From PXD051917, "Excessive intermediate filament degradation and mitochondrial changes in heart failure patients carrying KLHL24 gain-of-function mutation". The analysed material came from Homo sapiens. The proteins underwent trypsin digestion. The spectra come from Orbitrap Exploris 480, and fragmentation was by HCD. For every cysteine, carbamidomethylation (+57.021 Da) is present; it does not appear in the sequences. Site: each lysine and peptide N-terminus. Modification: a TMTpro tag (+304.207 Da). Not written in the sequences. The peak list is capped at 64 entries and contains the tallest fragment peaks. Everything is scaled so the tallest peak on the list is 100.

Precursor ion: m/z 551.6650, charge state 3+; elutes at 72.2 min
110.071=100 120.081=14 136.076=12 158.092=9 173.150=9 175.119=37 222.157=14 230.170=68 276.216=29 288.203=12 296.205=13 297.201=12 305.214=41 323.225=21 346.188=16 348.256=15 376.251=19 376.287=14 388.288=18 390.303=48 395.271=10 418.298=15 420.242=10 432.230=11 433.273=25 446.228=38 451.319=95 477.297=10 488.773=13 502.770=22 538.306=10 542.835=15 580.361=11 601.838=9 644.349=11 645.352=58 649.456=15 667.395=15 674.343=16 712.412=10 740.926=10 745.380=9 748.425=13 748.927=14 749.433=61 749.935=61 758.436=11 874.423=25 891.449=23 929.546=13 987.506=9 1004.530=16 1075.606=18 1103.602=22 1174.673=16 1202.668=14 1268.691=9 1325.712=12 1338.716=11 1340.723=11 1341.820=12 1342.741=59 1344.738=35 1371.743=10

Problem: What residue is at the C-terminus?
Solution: K, lysine.

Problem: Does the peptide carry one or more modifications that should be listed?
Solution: The answer is no.

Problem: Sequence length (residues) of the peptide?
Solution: Number of residues: 9.

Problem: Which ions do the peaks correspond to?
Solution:
- 451.319: y1 +K
- 649.456: y3 +VV
- 420.242: b1 +D
- 346.188: b3++ +RD
- 891.449: b5 +AE
- 446.228: b5++
- 1004.530: b6 +I
- 502.770: b6++
- 1103.602: b7 +V
- 1202.668: b8 +V
- 601.838: b8++
- 674.343: b3-NH3
- 745.380: b4-NH3
- 874.423: b5-NH3
- 987.506: b6-NH3
- 1075.606: a7
- 1174.673: a8
- 305.214: tag ion

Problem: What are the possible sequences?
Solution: DRDAEIVVK (confident)

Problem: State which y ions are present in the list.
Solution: y1 and y3.